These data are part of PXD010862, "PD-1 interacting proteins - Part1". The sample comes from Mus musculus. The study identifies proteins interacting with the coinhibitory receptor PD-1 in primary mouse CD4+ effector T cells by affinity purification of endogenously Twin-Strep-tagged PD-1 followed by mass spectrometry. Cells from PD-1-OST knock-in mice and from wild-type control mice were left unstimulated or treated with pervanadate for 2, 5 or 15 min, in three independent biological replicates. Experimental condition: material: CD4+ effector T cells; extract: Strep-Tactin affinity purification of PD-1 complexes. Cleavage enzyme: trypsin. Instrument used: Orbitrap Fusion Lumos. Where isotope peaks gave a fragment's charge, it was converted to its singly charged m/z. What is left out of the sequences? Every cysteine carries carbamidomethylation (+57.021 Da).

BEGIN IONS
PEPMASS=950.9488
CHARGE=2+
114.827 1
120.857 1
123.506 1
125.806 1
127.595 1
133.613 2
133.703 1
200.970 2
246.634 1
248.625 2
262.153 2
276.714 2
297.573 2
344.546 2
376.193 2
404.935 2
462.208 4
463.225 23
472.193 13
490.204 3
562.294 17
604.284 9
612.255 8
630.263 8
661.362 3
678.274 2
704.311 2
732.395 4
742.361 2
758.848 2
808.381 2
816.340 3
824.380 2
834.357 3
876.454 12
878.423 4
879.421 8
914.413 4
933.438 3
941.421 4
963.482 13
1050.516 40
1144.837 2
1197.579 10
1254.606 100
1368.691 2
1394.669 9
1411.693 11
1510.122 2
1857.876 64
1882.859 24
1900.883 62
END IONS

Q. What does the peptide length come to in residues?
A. Residues: 22.

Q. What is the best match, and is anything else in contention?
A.
- GGGGGGFR(cit)GFSSGSAVVSGGSR - 0.90

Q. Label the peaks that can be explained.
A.
- 262.153: y2
- 376.193: y4
- 462.208: a7
- 463.225: y5
- 472.193: b7-18
- 490.204: b7
- 562.294: y6
- 612.255: b15-17^2
- 630.263: b8-17
- 661.362: y7
- 704.311: b9
- 732.395: y8
- 834.357: b10-17
- 876.454: y10
- 963.482: y11
- 1050.516: y12
- 1197.579: y13
- 1254.606: y14
- 1394.669: y15-17
- 1411.693: y15
- 1900.883: p

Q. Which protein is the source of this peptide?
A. Keratin, type II cytoskeletal 2 epidermal (Krt2, Q3TTY5), residues 15 to 36; number of other genes with the same peptide: 1.

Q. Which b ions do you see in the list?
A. b7 and b9.

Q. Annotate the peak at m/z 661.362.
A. Peak at m/z 661.362, assigned y7: the last 7 residues (VVSGGSR), charge 1+.

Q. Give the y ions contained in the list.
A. y2, y4, y5, y6, y7, y8, y10, y11, y12, y13, y14 and y15.